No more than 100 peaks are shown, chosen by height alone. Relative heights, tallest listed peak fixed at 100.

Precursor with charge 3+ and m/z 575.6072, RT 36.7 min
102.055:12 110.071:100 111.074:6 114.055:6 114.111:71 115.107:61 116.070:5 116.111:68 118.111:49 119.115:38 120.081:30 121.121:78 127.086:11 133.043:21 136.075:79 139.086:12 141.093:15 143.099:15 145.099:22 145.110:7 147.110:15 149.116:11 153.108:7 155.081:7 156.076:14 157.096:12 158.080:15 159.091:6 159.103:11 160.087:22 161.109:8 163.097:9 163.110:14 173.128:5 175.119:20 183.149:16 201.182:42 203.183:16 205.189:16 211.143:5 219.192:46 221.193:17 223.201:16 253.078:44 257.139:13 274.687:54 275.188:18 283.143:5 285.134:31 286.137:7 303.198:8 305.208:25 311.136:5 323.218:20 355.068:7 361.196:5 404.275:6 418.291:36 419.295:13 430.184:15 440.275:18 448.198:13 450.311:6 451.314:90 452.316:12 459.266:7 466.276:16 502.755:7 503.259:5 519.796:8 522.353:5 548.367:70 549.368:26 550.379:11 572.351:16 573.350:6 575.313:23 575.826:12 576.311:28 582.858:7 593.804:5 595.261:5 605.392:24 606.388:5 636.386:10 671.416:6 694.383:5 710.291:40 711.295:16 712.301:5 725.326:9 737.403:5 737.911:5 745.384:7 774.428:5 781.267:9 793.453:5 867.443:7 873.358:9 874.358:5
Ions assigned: y1 at 451.31 | y2 at 548.37 | y2++ at 274.69 | y3 at 605.39 | y3++ at 303.20 | b2 at 285.13 | b3 at 448.20 | b4 at 595.26 | b5 at 710.29 | b6 at 873.36 | b3-H2O at 430.18 | a2 at 257.14 | immonium H at 110.07 | immonium C(cam) at 133.04 | immonium Y at 136.08 | reporter ion at 114.11 | reporter ion at 115.11 | reporter ion at 116.11 | reporter ion at 118.11 | reporter ion at 119.12 | reporter ion at 121.12 | immonium H isotope at 111.07 | y2++ isotope at 275.19 | b2 isotope at 286.14 | y1 isotope at 452.32 | y2 isotope at 549.37 | b5 isotope at 711.30 | b5 2nd isotope at 712.30 | b6 isotope at 874.36
Sequence: HFYFDYSC(+57.02)GPK(+304.21) (0.99)
Modified residues: carbamidomethylation on C8 and an iTRAQ 8-plex tag on K11; Chemical formula: C74[13C]7H109N18[15N]O21S; Mass error: +1.5 ppm; Share of listed intensity explained: 53%; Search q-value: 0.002

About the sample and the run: Sampled organism(s): Penaeus vannamei. Sample conditions: material: hepatopancreas; treatment: white spot syndrome virus infection; time: 12 h post infection. Protein cleavage by trypsin. Acquired on Q Exactive HF.